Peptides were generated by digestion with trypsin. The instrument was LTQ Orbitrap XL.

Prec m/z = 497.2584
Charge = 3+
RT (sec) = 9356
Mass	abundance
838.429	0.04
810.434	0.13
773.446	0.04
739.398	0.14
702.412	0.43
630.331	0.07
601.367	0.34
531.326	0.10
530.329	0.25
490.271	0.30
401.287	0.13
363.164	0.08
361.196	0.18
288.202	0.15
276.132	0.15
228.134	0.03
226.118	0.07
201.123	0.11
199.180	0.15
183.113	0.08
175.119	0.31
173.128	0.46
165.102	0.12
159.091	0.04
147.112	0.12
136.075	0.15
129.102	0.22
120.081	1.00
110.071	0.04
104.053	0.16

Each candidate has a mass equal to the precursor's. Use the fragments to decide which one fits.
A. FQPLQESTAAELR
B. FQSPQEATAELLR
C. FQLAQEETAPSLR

Candidate B. Count of matched b and y ions: 3 for A, 9 for B and 3 for C.

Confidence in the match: confident, 99%
Assignments: [(120.08, "imm(F)"), (175.12, "y1"), (226.12, "int. PQ"), (276.13, "b2"), (288.20, "y2"), (363.16, "b3"), (401.29, "y3"), (530.33, "y4"), (601.37, "y5"), (702.41, "y6"), (773.45, "y7")]